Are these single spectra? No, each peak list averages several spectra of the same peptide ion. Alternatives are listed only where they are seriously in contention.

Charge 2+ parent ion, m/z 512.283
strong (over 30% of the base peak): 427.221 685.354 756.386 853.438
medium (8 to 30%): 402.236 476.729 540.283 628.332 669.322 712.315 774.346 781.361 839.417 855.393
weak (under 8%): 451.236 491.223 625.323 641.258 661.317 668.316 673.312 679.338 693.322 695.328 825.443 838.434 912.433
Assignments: [(685.35, "y7+"), (427.22, "y9++"), (853.44, "y9+"), (756.39, "y8+"), (628.33, "y6+"), (402.24, "y4+"), (679.34, "b8+"), (661.32, "b8-H2O+"), (668.32, "y7-NH3+")]
Likeliest peptide: AVPAGPEGGIR
Confidence in the match: 0.99
Modifications: none
Residues the ladder does not order: A1-V2, P6-E7, G9-R11

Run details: Species sampled: Zea mays. These are CID spectra.